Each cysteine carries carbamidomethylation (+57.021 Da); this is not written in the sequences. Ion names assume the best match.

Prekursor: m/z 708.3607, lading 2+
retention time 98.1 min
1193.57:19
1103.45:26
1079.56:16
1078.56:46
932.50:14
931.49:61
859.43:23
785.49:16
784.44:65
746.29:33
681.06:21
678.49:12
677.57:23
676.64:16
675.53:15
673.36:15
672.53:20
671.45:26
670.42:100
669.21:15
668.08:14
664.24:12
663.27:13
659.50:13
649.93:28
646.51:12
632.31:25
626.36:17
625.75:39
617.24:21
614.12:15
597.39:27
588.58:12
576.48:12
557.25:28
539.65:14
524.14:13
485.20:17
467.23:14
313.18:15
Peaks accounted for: y4+ = 485.20 | y5+ +F = 632.31 | y6+ +N = 746.29 | y7+ +I = 859.43 | y9+ +PF = 1103.45 | b3+ +GRV = 313.18 | b5+ +PF = 557.25 | b6+ +I = 670.42 | b7+ +N = 784.44 | b8+ +F = 931.49 | b9+ +F = 1078.56 | b10+ +D = 1193.57 | b10++ = 597.39 | b11++ +G = 625.75 | y4-H2O+ = 467.23 | b6+ M+1 = 671.45 | b7+ M+1 = 785.49 | b8+ M+1 = 932.50 | b9+ M+1 = 1079.56
Putative peptide: GRVPFINFFDGF
Match confidence: firm
Molecular formula: C70H94N16O16; Monoisotopic mass: 1414.7034 Da; Error: +2.5 ppm; Backbone bonds with an ion: 8 of 11; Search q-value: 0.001; Cleavage: one end was not made by the enzyme; Residues whose order the peaks leave open: G1-V3, P4-F5

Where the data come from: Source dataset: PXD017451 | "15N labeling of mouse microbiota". The study follows the in vivo turnover of gut microbiota proteins in mice by feeding a 15N-labelled diet and collecting stool over 10 time points. Heavy-labelled samples were mixed 1:1 with an unlabelled day 0 reference and analysed by metaproteomics with protein stable isotope probing. Recorded for this sample: organism: Mus musculus gut microbiota; material: stool; treatment: 15N-labelled diet; mixture: labelled sample plus unlabelled day 0 reference. The peptides come from proteins digested with trypsin. Recorded with CID fragmentation (instrument: LTQ Orbitrap Elite). The fragment scans are low resolution (about ±0.5 m/z).